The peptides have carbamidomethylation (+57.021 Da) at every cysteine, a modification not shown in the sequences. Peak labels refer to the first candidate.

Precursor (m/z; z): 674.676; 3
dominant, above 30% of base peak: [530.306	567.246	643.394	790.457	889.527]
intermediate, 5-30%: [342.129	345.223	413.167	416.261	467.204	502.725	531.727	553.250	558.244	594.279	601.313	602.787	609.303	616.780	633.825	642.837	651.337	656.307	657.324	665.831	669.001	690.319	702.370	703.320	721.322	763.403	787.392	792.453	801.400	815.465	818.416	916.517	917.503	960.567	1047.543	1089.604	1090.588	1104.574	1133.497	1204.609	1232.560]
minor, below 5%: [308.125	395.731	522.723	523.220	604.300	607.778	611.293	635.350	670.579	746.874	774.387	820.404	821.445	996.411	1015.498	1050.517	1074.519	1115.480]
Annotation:
- y3 +LGR, 345.223
- y4 +A, 416.261
- y5 +N, 530.306
- y6 +L, 643.394
- y7 +F, 790.457
- y7²⁺, 395.731
- y8 +V, 889.527
- y9 +A, 960.567
- y10 +E, 1089.604
- y11 +D, 1204.609
- y12²⁺ +P, 651.337
- b6, 721.322
- b8²⁺ +PD, 467.204
- b9²⁺ +E, 531.727
- b10 +A, 1133.497
- b10²⁺, 567.246
- b11 +V, 1232.560
- b11²⁺, 616.780
- b12²⁺ +F, 690.319
- y12-NH3²⁺, 642.837
- b6-H2O, 703.320
- b9-H2O²⁺, 522.723
- b9-NH3²⁺, 523.220
- b10-H2O, 1115.480
- b10-H2O²⁺, 558.244
- b11-H2O²⁺, 607.778
- p-NH3³⁺, 669.001
- internal PDE, 342.129
- internal PDEA, 413.167
Proposed peptide: HPKDDQPDEAVFLNALGR
Certainty: very high
Mods: none
Chemical formula: C88H136N26O29
Cleavages seen: 10 of 17
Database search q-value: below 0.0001
Precursor neutral mass: 2021.006 Da
Order taken from the database: H1-Q6, L16-R18

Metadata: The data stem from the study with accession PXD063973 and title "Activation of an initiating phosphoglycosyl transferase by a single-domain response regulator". The origin of the sample is Myxococcus xanthus DK 1622. Conditions of this sample: strain: DK1622 background; material: cells. Enzyme: trypsin. MS instrument: Orbitrap Exploris 480 | fragmentation: HCD.